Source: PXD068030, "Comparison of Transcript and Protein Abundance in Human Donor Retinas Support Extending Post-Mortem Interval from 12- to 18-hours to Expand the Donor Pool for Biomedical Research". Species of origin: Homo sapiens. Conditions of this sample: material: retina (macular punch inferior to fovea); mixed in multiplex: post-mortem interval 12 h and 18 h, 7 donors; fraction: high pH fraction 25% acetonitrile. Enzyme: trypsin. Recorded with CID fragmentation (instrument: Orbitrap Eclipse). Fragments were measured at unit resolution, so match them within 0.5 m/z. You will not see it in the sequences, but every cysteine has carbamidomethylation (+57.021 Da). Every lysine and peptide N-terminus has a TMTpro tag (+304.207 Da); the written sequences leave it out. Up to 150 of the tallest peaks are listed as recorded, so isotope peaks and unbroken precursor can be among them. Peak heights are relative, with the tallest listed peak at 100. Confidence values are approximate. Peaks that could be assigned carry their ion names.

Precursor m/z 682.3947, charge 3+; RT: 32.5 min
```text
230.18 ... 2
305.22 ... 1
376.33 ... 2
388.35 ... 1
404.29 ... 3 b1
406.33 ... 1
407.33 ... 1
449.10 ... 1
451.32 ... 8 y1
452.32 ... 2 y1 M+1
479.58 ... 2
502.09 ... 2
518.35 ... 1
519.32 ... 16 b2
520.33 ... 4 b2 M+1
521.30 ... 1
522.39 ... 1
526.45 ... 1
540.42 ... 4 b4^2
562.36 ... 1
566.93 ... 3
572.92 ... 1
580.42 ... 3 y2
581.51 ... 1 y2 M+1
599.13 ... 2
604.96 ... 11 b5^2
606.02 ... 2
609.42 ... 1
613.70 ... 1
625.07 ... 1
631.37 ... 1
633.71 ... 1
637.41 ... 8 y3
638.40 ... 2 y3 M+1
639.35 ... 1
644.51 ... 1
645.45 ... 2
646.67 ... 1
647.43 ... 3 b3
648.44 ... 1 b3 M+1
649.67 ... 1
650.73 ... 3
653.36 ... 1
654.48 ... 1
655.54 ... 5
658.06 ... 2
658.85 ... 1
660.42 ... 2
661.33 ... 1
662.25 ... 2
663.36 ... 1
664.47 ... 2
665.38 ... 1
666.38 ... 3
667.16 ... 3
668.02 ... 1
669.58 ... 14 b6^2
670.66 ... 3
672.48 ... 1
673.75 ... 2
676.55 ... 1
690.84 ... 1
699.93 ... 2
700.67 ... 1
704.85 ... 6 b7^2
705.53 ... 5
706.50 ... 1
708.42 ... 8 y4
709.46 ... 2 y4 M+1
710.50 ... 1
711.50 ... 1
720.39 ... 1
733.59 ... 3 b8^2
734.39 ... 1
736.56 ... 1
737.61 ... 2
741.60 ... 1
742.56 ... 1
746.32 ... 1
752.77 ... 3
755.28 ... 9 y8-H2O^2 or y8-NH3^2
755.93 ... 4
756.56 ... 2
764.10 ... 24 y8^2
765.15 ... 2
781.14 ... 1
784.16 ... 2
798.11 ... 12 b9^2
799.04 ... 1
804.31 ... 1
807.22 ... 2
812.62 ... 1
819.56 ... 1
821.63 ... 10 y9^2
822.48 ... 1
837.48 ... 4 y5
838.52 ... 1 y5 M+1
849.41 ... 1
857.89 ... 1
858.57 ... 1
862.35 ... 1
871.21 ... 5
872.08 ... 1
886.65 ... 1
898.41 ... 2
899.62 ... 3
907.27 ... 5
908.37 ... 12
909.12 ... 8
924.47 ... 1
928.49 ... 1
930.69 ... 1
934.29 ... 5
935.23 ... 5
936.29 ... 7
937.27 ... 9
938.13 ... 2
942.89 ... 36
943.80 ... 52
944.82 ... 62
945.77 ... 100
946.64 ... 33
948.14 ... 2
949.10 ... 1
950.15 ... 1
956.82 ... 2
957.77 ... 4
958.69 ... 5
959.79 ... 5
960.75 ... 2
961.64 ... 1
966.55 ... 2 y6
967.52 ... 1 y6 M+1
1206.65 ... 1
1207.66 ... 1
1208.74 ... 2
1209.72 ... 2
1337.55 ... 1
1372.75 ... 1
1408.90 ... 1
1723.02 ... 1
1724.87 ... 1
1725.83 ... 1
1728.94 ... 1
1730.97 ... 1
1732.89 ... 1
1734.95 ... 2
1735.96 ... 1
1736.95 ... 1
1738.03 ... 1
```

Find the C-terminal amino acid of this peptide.
Lysine (K).

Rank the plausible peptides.
VDQKEEAGEK
Conf.: 0.99